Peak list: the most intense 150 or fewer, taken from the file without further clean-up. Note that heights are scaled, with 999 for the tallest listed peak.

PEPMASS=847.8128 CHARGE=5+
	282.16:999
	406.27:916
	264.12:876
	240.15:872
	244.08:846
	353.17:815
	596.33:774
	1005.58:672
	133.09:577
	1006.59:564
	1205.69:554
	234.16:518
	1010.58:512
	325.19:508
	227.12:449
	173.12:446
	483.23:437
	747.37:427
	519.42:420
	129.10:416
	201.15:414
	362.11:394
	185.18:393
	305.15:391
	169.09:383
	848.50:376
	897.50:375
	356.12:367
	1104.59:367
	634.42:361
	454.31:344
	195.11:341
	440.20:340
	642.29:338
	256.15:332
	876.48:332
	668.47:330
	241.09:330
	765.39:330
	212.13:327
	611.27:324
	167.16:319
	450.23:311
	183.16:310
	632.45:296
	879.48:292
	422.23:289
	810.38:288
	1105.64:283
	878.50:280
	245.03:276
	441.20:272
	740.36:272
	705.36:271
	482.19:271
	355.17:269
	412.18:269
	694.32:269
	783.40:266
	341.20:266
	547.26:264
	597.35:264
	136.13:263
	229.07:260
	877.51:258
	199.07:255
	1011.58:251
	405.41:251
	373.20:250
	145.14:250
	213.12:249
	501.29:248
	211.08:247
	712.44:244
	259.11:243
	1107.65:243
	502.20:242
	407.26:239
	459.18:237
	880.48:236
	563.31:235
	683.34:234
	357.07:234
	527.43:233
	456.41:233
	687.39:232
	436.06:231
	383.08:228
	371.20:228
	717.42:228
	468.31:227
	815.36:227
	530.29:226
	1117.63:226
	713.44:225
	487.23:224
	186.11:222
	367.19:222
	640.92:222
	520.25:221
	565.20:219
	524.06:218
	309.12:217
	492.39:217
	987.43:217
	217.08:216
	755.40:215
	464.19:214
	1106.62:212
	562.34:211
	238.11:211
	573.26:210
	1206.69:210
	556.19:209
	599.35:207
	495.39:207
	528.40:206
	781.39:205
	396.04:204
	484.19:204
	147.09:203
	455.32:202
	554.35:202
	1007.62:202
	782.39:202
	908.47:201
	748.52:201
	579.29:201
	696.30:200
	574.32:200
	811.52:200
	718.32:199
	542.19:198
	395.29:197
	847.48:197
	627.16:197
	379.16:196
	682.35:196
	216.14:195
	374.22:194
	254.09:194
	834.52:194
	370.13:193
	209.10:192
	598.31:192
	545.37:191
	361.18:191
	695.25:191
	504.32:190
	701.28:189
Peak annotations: -
Best match: unidentified

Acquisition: Derived from Mus musculus. Source instrument: Orbitrap Fusion Lumos. MS2 resolution: low (0.5 m/z tolerance).